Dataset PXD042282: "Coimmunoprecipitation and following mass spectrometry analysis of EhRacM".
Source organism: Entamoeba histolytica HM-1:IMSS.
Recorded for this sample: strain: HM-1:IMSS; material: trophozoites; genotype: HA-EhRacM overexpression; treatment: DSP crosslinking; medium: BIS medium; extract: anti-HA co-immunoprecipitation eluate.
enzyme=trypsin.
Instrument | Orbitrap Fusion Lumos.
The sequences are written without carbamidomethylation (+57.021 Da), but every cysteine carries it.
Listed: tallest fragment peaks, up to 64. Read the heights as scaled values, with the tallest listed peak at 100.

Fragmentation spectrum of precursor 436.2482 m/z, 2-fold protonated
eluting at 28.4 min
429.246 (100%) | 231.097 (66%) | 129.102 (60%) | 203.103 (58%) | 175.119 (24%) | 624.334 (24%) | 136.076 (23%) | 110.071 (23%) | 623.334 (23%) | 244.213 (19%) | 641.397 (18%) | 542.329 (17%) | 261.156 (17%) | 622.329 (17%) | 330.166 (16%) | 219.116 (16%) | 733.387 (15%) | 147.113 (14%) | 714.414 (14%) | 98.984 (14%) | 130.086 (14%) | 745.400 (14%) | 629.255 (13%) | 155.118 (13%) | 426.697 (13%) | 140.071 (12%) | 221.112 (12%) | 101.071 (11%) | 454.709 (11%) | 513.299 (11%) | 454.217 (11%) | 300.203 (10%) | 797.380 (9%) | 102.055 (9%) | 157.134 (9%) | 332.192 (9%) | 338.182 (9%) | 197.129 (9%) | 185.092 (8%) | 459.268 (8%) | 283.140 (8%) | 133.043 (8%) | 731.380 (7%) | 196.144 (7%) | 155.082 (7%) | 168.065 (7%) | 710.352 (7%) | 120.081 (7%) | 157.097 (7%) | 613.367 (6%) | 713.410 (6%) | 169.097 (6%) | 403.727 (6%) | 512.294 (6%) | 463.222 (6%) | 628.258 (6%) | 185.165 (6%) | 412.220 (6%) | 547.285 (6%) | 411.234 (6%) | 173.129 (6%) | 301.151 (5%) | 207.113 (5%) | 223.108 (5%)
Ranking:
* TEVIPANK, 99%
Modifications: none | Formula: C38H66N10O13 | Calculated monoisotopic mass: 870.4811 Da | Error: +0.9 ppm | Bonds covered: 6 of 7 | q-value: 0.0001 | From protein: 40S ribosomal protein S3 (EHI_146340, C4LT02) | Location: 236-243 | Organism: Entamoeba histolytica | Residues the ladder does not order: T1-E2
Assignments:
m/z 102.055: imm(E)
m/z 129.102: y1-H2O
m/z 130.086: y1-NH3
m/z 147.113: y1
m/z 203.103: a2
m/z 231.097: b2
m/z 261.156: y2
m/z 283.140: internal-PAN
m/z 330.166: b3
m/z 332.192: y3
m/z 411.234: y4-H2O
m/z 412.220: y4-NH3
m/z 429.246: y4
m/z 542.329: y5
m/z 641.397: y6